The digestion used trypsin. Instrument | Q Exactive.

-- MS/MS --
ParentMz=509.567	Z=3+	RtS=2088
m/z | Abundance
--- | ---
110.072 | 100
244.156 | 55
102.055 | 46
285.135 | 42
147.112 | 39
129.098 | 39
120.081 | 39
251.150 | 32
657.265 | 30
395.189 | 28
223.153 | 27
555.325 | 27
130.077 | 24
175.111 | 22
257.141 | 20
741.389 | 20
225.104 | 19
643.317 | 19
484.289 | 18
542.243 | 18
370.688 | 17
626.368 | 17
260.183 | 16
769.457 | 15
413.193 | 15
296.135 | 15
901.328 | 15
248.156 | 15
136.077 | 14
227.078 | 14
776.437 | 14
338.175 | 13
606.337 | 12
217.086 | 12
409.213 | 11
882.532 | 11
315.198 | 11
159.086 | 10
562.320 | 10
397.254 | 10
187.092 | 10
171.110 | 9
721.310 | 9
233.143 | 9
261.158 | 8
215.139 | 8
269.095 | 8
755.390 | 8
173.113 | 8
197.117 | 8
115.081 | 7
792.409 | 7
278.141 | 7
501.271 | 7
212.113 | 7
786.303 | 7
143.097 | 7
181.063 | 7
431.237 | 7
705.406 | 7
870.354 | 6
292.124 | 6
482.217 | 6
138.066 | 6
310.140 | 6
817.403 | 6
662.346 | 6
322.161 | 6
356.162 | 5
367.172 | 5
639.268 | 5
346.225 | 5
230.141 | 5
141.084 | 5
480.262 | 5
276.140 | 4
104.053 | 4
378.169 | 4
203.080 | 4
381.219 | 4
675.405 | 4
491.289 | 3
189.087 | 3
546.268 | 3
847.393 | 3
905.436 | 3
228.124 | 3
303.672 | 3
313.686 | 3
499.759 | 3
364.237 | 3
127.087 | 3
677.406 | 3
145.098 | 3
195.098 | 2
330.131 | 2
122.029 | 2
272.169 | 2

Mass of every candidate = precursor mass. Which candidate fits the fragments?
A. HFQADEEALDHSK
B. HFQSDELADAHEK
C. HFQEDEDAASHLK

Option: C; peptide: HFQEDEDAASHLK.

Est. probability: 99%
Labelled peaks: 102.055 -> immonium E, 110.072 -> immonium H, 120.081 -> immonium F, 147.112 -> y1, 257.141 -> a2, 285.135 -> b2, 296.135 -> int. ASH, 313.686 -> y6 2+, 367.172 -> int. AASH, 395.189 -> b3-H2O, 397.254 -> y3, 413.193 -> b3, 484.289 -> y4, 542.243 -> b4, 555.325 -> y5, 626.368 -> y6, 657.265 -> b5, 741.389 -> y7, 786.303 -> b6, 901.328 -> b7